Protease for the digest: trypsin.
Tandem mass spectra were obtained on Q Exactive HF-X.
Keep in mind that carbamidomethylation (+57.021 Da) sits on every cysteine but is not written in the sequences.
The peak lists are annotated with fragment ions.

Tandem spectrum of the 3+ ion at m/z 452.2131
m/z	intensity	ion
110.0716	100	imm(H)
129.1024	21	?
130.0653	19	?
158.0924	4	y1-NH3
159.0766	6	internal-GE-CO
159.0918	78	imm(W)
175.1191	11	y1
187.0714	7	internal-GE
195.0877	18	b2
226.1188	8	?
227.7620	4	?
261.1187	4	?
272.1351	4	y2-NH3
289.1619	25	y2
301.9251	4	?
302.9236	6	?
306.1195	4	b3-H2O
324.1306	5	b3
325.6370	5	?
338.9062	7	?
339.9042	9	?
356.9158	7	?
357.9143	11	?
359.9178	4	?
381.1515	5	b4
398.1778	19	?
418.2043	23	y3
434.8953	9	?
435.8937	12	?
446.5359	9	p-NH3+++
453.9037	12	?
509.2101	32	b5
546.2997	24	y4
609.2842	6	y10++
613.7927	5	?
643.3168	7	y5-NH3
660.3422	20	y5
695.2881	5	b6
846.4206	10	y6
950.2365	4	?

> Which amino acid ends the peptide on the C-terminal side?
Arginine, written R.

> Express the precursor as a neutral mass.
1353.617 Da, where the mass equals 3 times (m/z − 1.00728).

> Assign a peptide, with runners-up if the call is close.
1) HGEGQWNKENR: confident